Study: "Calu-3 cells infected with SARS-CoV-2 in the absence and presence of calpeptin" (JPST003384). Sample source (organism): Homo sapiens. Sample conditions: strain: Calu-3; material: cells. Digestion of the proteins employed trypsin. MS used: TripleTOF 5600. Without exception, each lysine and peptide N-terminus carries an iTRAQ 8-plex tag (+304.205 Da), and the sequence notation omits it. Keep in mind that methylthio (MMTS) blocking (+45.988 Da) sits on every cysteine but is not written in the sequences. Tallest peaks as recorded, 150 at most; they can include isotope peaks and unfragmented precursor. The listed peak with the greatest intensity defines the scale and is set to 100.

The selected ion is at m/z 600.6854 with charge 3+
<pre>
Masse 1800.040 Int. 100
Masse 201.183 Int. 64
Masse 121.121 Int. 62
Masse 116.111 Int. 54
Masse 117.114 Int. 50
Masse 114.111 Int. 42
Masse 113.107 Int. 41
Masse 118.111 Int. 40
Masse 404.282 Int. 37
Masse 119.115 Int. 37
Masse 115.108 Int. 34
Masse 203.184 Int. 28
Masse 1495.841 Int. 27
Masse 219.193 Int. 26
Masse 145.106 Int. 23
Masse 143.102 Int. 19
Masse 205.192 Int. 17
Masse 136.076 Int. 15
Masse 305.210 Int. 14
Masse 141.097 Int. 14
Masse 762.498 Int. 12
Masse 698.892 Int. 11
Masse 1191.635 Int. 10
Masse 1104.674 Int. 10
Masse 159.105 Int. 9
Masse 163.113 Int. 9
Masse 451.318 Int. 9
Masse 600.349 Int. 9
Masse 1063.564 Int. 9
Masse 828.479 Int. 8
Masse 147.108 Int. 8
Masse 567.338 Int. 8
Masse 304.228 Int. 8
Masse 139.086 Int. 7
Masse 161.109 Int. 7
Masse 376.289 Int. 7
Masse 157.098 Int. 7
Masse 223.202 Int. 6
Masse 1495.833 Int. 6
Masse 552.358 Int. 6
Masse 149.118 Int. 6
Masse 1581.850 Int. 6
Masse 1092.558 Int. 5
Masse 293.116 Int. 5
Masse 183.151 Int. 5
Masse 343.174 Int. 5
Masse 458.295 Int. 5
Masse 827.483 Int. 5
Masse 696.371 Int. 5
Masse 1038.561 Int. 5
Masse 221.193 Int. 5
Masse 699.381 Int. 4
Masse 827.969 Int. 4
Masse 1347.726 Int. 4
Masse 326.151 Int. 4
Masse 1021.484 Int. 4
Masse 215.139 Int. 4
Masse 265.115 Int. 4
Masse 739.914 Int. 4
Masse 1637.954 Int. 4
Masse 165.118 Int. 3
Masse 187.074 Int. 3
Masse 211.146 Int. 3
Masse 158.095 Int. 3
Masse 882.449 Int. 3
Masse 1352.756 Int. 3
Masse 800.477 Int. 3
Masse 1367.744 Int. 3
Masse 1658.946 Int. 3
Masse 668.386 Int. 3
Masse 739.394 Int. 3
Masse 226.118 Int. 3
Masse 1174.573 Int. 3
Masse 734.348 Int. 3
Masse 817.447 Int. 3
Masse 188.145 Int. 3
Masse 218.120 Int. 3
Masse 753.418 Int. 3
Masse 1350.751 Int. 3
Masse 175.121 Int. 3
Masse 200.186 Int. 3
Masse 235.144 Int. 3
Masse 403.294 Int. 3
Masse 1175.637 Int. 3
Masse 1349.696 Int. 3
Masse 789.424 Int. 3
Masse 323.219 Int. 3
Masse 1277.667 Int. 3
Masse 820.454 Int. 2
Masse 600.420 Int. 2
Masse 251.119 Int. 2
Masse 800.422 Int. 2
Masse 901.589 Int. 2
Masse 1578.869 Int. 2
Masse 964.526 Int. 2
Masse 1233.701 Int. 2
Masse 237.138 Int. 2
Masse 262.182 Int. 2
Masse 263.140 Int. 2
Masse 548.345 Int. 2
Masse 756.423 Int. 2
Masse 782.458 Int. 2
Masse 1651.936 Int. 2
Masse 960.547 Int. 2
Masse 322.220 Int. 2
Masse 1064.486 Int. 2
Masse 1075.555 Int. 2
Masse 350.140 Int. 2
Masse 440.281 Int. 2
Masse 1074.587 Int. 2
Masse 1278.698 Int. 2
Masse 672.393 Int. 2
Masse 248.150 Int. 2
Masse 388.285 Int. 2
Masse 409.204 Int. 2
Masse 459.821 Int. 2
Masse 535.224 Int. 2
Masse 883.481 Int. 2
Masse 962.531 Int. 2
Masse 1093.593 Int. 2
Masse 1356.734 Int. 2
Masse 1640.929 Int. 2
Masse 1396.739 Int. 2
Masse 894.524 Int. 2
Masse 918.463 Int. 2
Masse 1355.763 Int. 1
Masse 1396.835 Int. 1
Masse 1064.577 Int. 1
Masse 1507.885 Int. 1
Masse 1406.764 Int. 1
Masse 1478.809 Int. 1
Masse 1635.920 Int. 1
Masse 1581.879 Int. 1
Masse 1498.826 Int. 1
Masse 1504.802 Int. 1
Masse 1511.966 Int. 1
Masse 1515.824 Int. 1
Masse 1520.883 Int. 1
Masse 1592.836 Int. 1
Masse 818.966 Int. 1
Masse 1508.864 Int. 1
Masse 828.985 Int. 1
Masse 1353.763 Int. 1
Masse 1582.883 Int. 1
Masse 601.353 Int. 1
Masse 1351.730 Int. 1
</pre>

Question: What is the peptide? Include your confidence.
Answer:
1. VYEGERPLTK (confidence 99%)

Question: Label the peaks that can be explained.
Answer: 113.107: reporter, 114.111: reporter, 115.108: reporter, 116.111: reporter, 117.114: reporter, 118.111: reporter, 119.115: reporter, 121.121: reporter, 136.076: imm. Y, 305.210: intact tag, 376.289: a1, 404.282: b1, 451.318: y1, 552.358: y2, 567.338: b2, 668.386: a3, 698.892: y9^2, 753.418: b4, 762.498: y4, 882.449: b5, 901.589: y5-NH3, 1038.561: b6, 1104.674: y7, 1233.701: y8, 1800.040: parent